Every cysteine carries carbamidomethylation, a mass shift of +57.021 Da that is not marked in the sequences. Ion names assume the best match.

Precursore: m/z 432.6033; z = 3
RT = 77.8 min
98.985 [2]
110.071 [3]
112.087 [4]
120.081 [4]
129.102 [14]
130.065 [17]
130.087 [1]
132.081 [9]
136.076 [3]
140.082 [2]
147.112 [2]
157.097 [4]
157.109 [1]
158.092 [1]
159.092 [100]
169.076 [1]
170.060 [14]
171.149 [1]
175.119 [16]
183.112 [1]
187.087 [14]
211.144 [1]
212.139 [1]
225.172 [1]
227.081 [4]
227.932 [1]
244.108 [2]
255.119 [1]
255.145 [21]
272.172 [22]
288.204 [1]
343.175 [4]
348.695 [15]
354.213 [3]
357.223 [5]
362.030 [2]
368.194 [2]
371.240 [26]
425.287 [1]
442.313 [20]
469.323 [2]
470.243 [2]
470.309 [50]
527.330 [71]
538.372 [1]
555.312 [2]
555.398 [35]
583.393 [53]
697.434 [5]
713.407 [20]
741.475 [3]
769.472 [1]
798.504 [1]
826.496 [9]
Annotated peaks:
mz,ion
112.087,imm. R-NH3
129.102,int. GV-CO
157.097,int. GV
157.109,y1-H2O
158.092,y1-NH3
159.092,imm. W
175.119,y1
244.108,int. WG
255.145,y2-NH3
272.172,y2
343.175,int. WGV
348.695,y6-NH3++
354.213,y3-NH3
357.223,b3
371.240,y3
442.313,a4
470.309,b4
527.330,y5
555.398,a5
583.393,b5
713.407,y6
741.475,a6
769.472,b6
798.504,a7
826.496,b7
Sequence: RLSLLWGVVPR
Posterior probability: 99%
Other possibilities: none close
PTMs: none
Monoisotopic mass: 1294.7874 Da
Mass error: +0.5 ppm
Intensity explained: 83%
Bonds covered: 8 of 10
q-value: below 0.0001

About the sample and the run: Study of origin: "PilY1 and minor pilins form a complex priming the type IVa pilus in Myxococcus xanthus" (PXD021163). The sample was taken from Myxococcus xanthus DK 1622. The peptides result from digestion with trypsin. Acquired on Q Exactive.